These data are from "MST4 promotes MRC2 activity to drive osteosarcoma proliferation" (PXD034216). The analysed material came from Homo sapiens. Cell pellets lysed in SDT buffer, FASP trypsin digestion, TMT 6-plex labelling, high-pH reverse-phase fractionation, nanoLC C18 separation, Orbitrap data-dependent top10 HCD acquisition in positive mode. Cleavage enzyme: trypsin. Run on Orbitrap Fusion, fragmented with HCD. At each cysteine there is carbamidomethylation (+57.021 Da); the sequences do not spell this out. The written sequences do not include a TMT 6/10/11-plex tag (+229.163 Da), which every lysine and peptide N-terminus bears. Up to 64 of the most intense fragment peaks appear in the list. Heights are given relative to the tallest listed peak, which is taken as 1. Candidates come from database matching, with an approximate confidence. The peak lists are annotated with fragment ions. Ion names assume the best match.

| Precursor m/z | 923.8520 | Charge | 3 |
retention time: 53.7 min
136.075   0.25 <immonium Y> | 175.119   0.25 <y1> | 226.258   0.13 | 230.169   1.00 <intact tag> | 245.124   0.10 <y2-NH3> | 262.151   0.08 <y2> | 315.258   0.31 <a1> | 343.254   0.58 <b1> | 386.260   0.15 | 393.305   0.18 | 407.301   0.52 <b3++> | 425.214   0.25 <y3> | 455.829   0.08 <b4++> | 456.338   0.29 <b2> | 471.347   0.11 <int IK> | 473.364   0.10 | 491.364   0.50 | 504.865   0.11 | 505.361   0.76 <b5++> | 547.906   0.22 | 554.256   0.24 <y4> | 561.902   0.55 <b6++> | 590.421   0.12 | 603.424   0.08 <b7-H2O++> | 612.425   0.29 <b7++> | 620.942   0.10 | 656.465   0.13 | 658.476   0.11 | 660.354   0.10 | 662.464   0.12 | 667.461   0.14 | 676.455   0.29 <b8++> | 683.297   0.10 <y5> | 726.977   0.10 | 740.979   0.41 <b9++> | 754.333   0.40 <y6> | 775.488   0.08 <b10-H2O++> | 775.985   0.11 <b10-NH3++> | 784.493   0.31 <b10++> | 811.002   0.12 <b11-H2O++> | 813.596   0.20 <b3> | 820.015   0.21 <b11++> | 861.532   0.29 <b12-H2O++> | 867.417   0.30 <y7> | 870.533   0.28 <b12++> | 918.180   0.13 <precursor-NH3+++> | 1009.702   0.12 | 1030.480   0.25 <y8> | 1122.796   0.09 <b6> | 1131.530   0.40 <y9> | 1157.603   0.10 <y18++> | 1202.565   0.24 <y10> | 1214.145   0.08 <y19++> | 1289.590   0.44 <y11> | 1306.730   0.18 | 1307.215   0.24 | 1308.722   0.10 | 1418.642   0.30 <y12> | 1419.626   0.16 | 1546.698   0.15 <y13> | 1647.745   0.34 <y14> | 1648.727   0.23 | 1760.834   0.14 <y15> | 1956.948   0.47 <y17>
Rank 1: IIKPVLTQESATYIAEEYSR
Match confidence: 99%
PTMs: only the fixed ones
Calculated monoisotopic mass: 2768.5366 Da
Bonds covered: 19 of 19
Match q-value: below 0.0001
Taxon: Homo sapiens
Precursor neutral mass: 2768.534 Da
Residues whose order the peaks leave open: none